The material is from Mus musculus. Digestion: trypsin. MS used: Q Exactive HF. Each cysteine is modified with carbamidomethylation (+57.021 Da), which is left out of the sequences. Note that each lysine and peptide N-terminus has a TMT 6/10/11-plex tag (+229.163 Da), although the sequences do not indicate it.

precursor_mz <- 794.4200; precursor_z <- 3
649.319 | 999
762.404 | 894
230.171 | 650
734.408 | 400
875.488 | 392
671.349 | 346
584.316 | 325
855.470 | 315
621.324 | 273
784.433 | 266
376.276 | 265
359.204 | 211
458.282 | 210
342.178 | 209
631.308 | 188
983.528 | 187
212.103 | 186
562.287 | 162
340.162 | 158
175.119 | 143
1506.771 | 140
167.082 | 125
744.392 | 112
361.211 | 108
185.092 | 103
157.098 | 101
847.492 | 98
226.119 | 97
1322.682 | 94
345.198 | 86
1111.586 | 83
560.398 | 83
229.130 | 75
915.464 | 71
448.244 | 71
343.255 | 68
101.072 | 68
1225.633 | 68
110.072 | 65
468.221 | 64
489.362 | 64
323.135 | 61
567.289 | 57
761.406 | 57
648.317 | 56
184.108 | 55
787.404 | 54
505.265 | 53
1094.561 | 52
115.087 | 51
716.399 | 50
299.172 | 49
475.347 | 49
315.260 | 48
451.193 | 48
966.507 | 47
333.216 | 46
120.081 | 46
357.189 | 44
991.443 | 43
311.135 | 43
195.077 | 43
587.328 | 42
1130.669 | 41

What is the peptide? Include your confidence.
* MSGGSLIPSPNQQALSPQPSR	99%

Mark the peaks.
175.119 [y1 +R], 359.204 [y3 +PS], 584.316 [y5 +PQ], 671.349 [y6 +S], 784.433 [y7 +L], 855.470 [y8 +A], 983.528 [y9 +Q], 1111.586 [y10 +Q], 1225.633 [y11 +N], 1322.682 [y12 +P], 1506.771 [y14 +PS], 361.211 [b1 +M], 448.244 [b2 +S], 505.265 [b3 +G], 562.287 [b4 +G], 649.319 [b5 +S], 762.404 [b6 +L], 875.488 [b7 +I], 342.178 [y3-NH3], 567.289 [y5-NH3], 966.507 [y9-NH3], 1094.561 [y10-NH3], 631.308 [b5-H2O], 744.392 [b6-H2O], 333.216 [a1], 621.324 [a5], 734.408 [a6], 847.492 [a7], 157.098 [int. PS-CO], 167.082 [int. PS-H2O], 184.108 [int. PN-CO], 185.092 [int. PS], 212.103 [int. PN], 226.119 [int. PQ], 340.162 [int. PNQ], 468.221 [int. PNQQ], 101.072 [imm(Q)], 230.171 [tag ion]
Probably co-isolated: LDEAEQLALK, charge 2, m/z 794.47; its peaks: 376.276 [y1], 458.282 [b2], 489.362 [y2], 560.398 [y3], 587.328 [b3], 787.404 [b5], 915.464 [b6], 1130.669 [y8]